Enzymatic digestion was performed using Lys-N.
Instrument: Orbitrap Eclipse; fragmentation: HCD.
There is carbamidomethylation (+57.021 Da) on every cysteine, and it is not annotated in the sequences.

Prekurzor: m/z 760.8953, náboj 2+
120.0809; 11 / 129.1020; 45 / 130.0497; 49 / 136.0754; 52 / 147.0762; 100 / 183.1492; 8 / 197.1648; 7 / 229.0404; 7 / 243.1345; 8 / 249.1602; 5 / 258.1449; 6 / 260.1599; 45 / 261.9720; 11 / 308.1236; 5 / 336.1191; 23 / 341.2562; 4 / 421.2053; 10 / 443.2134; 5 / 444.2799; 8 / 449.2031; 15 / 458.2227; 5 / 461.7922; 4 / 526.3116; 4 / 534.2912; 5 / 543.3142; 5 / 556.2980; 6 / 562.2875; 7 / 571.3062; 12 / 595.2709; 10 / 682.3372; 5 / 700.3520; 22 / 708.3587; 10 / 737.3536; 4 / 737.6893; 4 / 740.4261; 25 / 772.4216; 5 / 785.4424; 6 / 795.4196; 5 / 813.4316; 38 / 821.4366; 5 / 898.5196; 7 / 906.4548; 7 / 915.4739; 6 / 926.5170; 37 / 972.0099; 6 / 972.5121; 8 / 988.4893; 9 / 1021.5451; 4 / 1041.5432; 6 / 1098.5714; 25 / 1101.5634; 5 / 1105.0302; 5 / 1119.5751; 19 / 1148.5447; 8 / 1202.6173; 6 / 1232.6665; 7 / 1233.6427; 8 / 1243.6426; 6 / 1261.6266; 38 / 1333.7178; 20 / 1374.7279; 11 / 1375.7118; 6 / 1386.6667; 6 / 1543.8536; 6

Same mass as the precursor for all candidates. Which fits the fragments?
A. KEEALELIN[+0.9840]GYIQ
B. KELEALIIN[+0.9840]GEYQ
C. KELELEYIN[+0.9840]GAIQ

A; KEEALELIN[+0.9840]GYIQ.

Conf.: 99%
Annotation:
ion	m/z
y1-NH3+	130.0497
imm. Y	136.0754
y1+	147.0762
y2-NH3+	243.1345
b2+	258.1449
y2+	260.1599
internal N[+0.9840]GY	336.1191
internal EEAL	443.2134
internal IN[+0.9840]GY	449.2031
b4+	458.2227
a5+	543.3142
b5+	571.3062
y5+	595.2709
b6-H2O+	682.3372
b6+	700.3520
y6+	708.3587
a7+	785.4424
b7-H2O+	795.4196
b7+	813.4316
y7+	821.4366
a8+	898.5196
b8+	926.5170
b9+	1041.5432
b10+	1098.5714
b11+	1261.6266
b12+	1374.7279